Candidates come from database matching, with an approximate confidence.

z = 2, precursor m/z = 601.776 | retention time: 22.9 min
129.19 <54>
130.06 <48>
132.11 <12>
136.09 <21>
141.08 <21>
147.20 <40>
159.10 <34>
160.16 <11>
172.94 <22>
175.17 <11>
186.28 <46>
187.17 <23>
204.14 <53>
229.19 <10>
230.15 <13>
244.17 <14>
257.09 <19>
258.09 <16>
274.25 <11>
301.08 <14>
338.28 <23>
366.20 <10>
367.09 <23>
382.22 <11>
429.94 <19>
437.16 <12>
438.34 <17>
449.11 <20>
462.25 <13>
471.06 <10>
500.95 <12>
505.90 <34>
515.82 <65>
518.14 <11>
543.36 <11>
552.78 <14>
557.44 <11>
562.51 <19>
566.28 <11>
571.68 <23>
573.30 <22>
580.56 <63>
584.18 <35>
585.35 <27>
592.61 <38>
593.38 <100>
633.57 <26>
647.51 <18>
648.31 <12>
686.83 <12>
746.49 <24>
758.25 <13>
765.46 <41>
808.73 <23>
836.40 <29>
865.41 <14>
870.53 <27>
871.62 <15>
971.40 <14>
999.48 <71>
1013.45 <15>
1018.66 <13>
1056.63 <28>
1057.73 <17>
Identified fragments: 999.48 is b8+ | 515.82 is y9++ | 129.19 is y1-H2O+ | 204.14 is y2+ | 765.46 is b6+ | 147.20 is y1+ | 592.61 is precursor-H2O++ | 836.40 is b7+ | 1056.63 is b9+ | 136.09 is imm. Y | 1057.73 is b9+ isotope | 438.34 is y4+
Top hit: (carb)-ESGRYEAYGK
Probability correct: 75%

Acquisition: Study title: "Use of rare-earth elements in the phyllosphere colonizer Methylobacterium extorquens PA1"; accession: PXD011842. The sample was sourced from Methylorubrum extorquens PA1. Sample details: strain: PA1; material: bacterial cells. Peptides were generated by digestion with trypsin. Instrument: Orbitrap Fusion; fragmentation: HCD. Fragment m/z values are accurate only to about 0.5.